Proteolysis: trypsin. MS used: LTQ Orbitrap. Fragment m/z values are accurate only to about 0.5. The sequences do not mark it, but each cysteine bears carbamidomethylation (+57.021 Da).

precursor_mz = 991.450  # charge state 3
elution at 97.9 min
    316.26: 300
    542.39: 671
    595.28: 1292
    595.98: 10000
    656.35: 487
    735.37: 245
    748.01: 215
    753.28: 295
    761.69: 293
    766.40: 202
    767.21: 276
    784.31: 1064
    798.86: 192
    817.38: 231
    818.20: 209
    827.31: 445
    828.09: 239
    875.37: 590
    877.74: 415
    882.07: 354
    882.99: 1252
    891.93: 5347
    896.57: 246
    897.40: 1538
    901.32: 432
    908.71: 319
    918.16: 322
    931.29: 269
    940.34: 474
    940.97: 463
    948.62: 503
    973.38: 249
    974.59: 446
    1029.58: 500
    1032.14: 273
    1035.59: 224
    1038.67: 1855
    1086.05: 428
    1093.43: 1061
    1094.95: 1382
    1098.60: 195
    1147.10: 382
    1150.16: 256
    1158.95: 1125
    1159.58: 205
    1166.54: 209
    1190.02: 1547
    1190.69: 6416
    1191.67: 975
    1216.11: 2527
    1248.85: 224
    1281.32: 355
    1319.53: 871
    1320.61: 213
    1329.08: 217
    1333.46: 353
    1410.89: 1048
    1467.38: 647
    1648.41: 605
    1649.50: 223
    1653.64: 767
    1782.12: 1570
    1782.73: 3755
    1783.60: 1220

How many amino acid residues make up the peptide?
24 residues in total.

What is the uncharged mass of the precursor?
2971.328 Da, found by subtracting 1.00728 from the m/z and multiplying the difference by 3.

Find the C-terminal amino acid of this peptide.
It is lysine (K).

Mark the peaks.
316.26 y2+, 542.39 y4+, 595.98 y10++, 656.35 y5+, 753.28 y12++, 766.40 y6-H2O+, 767.21 y6-NH3+, 784.31 y6+, 827.31 b13++, 882.99 b14-H2O++, 891.93 b14++, 897.40 y7+, 931.29 b15-H2O++, 940.34 b15++, 1038.67 b17++, 1086.05 b18-H2O++, 1093.43 y9+, 1094.95 b18++, 1147.10 y19-H2O++, 1158.95 b19++, 1166.54 b9+, 1190.69 y10+, 1191.67 y10+ isotope, 1216.11 b20++, 1248.85 y20++, 1281.32 b10+, 1319.53 y11+, 1320.61 y11+ isotope, 1329.08 b22++, 1410.89 b23++ or y23-H2O++, 1467.38 b12+, 1653.64 b13+, 1782.73 b14+, 1783.60 b14+ isotope

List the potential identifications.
{"K(+6.02)PEDWDEEMDGEWEPPVIQNPEYK(+6.02)": 0.99}

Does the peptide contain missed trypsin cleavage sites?
No missed sites.

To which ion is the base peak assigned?
At m/z 595.98: y10++, corresponding to the last 10 residues (PPVIQNPEYK), charge 2+.